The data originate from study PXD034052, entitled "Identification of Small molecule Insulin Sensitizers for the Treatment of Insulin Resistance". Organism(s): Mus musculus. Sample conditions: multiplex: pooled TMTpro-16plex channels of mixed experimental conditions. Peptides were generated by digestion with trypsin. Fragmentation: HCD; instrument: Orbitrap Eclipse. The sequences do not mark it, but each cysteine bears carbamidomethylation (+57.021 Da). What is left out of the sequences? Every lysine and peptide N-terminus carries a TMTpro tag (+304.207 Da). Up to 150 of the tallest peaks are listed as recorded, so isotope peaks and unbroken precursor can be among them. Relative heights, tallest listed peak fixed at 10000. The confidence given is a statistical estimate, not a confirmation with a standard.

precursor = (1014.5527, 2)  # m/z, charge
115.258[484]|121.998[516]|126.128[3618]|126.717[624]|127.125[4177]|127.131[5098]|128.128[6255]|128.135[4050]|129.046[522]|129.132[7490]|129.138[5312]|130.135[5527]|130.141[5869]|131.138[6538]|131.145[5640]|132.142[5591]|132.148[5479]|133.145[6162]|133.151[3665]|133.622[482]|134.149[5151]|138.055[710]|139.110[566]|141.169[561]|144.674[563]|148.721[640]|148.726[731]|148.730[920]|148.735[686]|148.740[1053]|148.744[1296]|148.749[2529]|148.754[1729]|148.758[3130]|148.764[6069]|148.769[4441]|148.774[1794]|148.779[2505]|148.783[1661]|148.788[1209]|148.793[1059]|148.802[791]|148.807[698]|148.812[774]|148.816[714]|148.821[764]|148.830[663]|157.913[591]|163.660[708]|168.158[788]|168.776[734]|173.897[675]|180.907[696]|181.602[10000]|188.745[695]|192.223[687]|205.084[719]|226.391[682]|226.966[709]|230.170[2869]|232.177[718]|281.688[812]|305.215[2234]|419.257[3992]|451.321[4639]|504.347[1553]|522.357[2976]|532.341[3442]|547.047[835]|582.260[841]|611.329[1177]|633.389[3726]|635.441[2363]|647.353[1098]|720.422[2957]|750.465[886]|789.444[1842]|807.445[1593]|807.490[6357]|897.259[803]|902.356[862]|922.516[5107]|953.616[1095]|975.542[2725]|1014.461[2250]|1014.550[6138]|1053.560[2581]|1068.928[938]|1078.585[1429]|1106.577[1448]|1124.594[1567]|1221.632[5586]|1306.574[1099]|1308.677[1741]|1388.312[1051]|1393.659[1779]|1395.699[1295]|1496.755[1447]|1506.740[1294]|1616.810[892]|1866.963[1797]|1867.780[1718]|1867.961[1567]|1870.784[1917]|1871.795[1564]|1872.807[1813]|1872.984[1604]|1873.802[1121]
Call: NLTSSPAMN[+0.9840]GDLAK
Assignment confidence: secure
Runners-up: none close
Modified residues: deamidation on N9; Formula: C74[13C]14H148N18[15N]4O29S; Explained intensity: 62%; Protein match: 182 kDa tankyrase-1-binding protein (Tnks1bp1, P58871); Precursor neutral mass: 2027.091 Da
Fragment assignments: 129.132 [tag reporter]; 131.138 [tag reporter]; 807.490 [y(5)]; 128.128 [tag reporter]; 133.145 [tag reporter]; 1014.550 [p^2]; 130.141 [tag reporter]; 131.145 [tag reporter]; 132.142 [tag reporter]; 130.135 [tag reporter]; 132.148 [tag reporter]; 129.138 [tag reporter]; 134.149 [tag reporter]; 922.516 [y(6)]; 127.131 [tag reporter]; 451.321 [y(1)]; 127.125 [tag reporter]; 128.135 [tag reporter]; 419.257 [b(1)]; 633.389 [b(3)]; 133.151 [tag reporter]; 126.128 [tag reporter]; 532.341 [b(2)]; 522.357 [y(2)]; 720.422 [b(4)]; 975.542 [b(7)]; 1053.560 [y(7)]; 635.441 [y(3)]; 305.215 [cleaved tag]; 789.444 [b(5)-H2O]; 1393.659 [b(11)]; 1308.677 [y(10)]; 1124.594 [y(8)]; 504.347 [a(2)]; 1106.577 [b(8)]; 1496.755 [y(12)]; 1078.585 [a(8)]; 1395.699 [y(11)]; 1506.740 [b(12)]; 611.329 [y(9)^2]; 750.465 [y(4)]